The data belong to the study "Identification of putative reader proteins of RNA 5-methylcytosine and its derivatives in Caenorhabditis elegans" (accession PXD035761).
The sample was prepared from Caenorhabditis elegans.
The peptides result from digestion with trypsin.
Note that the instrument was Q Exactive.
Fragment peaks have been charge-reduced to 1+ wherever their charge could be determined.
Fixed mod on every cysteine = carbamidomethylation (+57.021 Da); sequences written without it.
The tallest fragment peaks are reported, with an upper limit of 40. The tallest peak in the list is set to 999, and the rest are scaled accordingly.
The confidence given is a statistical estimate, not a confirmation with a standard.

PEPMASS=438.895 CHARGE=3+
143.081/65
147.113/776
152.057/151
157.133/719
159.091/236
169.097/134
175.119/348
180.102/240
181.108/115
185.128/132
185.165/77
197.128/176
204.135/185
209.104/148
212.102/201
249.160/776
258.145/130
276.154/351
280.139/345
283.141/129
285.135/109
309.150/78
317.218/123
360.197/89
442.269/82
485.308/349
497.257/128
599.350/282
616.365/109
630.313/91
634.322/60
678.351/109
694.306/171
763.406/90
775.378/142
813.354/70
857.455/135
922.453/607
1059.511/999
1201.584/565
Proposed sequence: IAAHFEEQIEK
How sure: 99%
Mods: none; Elemental formula: C59H91N15O19; Calculated monoisotopic mass: 1313.6616 Da; Matched intensity: 53%; Bond coverage: 7 of 10; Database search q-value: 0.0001; Neutral mass: 1313.663 Da
Fragment matches:
mz,ion
143.081,internal AA
147.113,y1
157.133,a2
181.108,internal AH-CO
185.128,b2
209.104,internal AH
258.145,y2-H2O
276.154,y2
280.139,internal AAH
285.135,internal HF
775.378,y6
922.453,y7
1059.511,y8
1201.584,y10